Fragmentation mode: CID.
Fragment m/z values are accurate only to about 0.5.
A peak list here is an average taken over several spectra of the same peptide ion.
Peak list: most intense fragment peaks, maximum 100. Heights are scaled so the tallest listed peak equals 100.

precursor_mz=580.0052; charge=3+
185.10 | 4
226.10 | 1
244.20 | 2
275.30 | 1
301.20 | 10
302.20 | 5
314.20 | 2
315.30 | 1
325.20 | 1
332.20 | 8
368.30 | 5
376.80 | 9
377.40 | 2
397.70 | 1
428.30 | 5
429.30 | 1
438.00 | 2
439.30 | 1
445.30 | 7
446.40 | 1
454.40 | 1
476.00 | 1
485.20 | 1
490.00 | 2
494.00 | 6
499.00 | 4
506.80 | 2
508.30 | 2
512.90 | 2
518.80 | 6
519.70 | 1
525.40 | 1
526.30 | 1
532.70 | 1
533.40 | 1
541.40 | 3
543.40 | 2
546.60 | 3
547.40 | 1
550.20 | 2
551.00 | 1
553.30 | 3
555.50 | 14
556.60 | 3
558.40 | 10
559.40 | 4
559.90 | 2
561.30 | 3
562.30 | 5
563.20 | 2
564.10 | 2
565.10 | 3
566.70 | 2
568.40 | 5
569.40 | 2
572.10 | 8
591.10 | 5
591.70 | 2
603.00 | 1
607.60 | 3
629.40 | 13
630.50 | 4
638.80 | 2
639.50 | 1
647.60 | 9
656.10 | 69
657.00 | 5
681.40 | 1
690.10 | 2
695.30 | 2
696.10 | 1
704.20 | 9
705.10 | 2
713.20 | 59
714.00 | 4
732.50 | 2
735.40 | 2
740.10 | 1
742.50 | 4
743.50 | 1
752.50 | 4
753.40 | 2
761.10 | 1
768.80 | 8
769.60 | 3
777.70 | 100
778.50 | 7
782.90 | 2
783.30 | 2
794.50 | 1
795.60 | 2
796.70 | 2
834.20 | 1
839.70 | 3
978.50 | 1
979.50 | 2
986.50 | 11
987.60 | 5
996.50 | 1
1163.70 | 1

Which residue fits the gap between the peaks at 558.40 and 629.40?
Measured gap 71.00 versus residue mass 71.04: a match to alanine (A).

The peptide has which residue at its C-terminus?
Lysine, K.

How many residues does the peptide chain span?
Length: 17 residues.

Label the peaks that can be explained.
185.10 is b2+ | 332.20 is y4+ | 376.80 is b7++ | 494.00 is y10++ | 499.00 is b9++ | 555.50 is b10++ | 558.40 is y6+ | 559.40 is y6+ isotope | 572.10 is y11++ | 607.60 is y12++ | 629.40 is y7+ | 630.50 is y7+ isotope | 647.60 is b12++ | 656.10 is y13++ | 704.20 is b13++ | 713.20 is y14++ | 732.50 is b14++ | 735.40 is b7-NH3+ | 742.50 is y8+ | 743.50 is y8+ isotope | 752.50 is b7+ | 753.40 is b7+ isotope | 768.80 is y15-H2O++ or y15-NH3++ | 777.70 is y15++ | 796.70 is b16++ | 979.50 is b9-NH3+ | 986.50 is y10+ | 987.60 is y10+ isotope

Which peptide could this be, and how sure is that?
ALENPARPFLAILGGAK (confidence 99%)

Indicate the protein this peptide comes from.
Phosphoglycerate kinase (pgk1, O60101), residues 197 to 213.

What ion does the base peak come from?
The m/z 777.70 peak is y15++, meaning the last 15 residues (ENPARPFLAILGGAK), charge 2+.